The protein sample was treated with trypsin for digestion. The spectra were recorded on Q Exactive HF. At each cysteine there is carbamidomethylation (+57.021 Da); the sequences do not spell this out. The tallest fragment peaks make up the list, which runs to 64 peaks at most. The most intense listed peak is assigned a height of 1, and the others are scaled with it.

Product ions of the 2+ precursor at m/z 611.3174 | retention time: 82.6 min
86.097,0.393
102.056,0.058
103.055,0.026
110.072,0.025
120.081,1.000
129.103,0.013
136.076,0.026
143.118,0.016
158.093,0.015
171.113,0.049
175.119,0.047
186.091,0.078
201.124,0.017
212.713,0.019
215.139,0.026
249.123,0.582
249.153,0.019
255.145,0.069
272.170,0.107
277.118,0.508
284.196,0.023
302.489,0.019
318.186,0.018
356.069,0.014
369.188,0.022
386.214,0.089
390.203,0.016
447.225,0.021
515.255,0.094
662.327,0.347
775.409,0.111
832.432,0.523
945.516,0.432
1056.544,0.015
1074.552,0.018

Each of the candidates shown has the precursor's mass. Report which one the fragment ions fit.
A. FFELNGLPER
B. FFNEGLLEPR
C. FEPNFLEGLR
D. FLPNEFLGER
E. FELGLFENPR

FELGLFENPR (E). b and y ions that find a matching peak: 2 for A, 3 for B, 4 for C, 2 for D and 12 for E.

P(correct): 99%
What each peak is: 86.097 Imm-L/I; 102.056 Imm-E; 120.081 Imm-F; 143.118 int LG-CO; 158.093 y1-NH3; 171.113 int LG; 175.119 y1; 249.123 a2; 255.145 y2-NH3; 272.170 y2; 277.118 b2; 284.196 int LGL; 369.188 y3-NH3; 386.214 y3; 390.203 b3; 447.225 b4; 515.255 y4; 662.327 y5; 775.409 y6; 832.432 y7; 945.516 y8; 1056.544 y9-H2O; 1074.552 y9